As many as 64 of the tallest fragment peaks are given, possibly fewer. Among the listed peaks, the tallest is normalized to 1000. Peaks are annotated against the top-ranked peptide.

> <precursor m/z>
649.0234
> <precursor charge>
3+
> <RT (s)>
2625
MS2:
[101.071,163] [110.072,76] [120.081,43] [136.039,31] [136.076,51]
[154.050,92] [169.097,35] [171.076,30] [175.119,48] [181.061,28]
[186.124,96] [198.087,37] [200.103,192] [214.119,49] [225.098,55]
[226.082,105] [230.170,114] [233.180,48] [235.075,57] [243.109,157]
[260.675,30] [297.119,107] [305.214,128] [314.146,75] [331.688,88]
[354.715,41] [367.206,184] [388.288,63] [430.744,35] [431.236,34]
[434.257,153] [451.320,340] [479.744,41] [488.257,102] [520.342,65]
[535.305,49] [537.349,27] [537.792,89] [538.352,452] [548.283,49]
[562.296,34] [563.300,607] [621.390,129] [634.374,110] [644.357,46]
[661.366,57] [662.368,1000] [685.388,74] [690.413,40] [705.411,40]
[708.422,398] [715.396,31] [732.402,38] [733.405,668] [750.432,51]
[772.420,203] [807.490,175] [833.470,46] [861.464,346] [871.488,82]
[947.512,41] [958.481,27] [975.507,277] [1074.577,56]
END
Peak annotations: 451.320 y(1), 538.352 y(2), 685.388 y(3), 772.420 y(4), 871.488 y(5), 434.257 b(1), 563.300 b(2), 662.368 b(3), 733.405 b(4), 861.464 b(5), 975.507 b(6), 1074.577 b(7), 520.342 y(2)-H2O, 260.675 y(2)-H2O++, 621.390 y(3)-CH4SO, 708.422 y(4)-CH4SO, 807.490 y(5)-CH4SO, 644.357 b(3)-H2O, 715.396 b(4)-H2O, 958.481 b(6)-NH3, 535.305 a(2), 634.374 a(3), 705.411 a(4), 833.470 a(5), 947.512 a(6), 186.124 internal-NV-CO, 200.103 internal-AQ, 214.119 internal-NV, 235.075 internal-SM[Oxidation], 243.109 internal-QN, 314.146 internal-AQN, 101.071 Imm-Q, 305.214 intact tag
Best candidate: [TMTpro]-EEVAQNVVSM[Oxidation]SK[TMTpro] [very high]
Mods: a TMTpro tag on the N-terminus, oxidation on M10 and a TMTpro tag on K12; Calculated mass: 1944.0483 Da; Error: +0.0 ppm; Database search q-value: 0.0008; Precursor neutral mass: 1944.048 Da; Residues whose order the peaks leave open: none

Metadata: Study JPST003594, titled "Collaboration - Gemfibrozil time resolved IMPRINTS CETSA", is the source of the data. The sample comes from Homo sapiens. Sample conditions: strain: PC3; fraction: 7. Digestion enzyme: trypsin. Precursors were fragmented using HCD; instrument: Q Exactive.